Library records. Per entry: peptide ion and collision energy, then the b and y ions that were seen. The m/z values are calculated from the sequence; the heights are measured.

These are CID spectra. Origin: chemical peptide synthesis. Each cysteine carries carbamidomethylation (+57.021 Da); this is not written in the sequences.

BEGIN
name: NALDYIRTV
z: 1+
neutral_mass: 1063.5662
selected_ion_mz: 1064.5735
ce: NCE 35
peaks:
299.17 <1%> <b3>; 375.24 <2%> <y3>; 414.20 <2%> <b4>; 488.32 <2%> <y4>; 577.26 <7%> <b5>;
651.38 <100%> <y5>; 690.35 <3%> <b6>; 766.41 <6%> <y6>; 846.45 <23%> <b7>; 879.49 <1%> <y7>;
947.49 <7%> <b8>; 950.53 <4%> <y8>
END

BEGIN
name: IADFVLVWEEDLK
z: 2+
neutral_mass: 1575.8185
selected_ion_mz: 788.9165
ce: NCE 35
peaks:
260.20 <4%> <y2>; 300.16 <5%> <b3>; 375.22 <7%> <y3>; 447.22 <5%> <b4>; 459.73 <1%> <y7^2>;
504.27 <17%> <y4>; 516.27 <1%> <y8^2>; 546.29 <32%> <b5>; 565.81 <1%> <y9^2>; 633.31 <35%> <y5>;
639.34 <1%> <y10^2>; 659.38 <29%> <b6>; 696.86 <1%> <y11^2>; 732.37 <1%> <y12^2>; 758.44 <61%> <b7>;
819.39 <100%> <y6>; 918.46 <55%> <y7>; 944.52 <21%> <b8>; 1031.54 <69%> <y8>; 1073.57 <13%> <b9>;
1130.61 <16%> <y9>; 1202.61 <11%> <b10>; 1277.68 <4%> <y10>; 1317.64 <6%> <b11>; 1392.70 <7%> <y11>;
1430.72 <8%> <b12>; 1463.74 <1%> <y12>
END

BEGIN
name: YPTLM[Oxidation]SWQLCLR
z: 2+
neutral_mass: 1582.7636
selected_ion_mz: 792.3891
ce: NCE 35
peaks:
261.12 <10%> <b2>; 288.20 <15%> <y2>; 362.17 <7%> <b3>; 438.23 <4%> <y6^2>; 448.23 <26%> <y3>;
475.26 <15%> <b4>; 561.32 <49%> <y4>; 611.81 <11%> <y9^2>; 622.29 <15%> <b5>; 662.33 <27%> <y10^2>;
689.38 <51%> <y5>; 709.32 <26%> <b6>; 710.86 <100%> <y11^2>; 875.46 <48%> <y6>; 895.40 <9%> <b7>;
962.49 <85%> <y7>; 1023.46 <19%> <b8>; 1109.52 <77%> <y8>; 1136.54 <14%> <b9>; 1222.61 <37%> <y9>;
1323.65 <23%> <y10>; 1409.66 <19%> <b11>; 1420.71 <3%> <y11>
END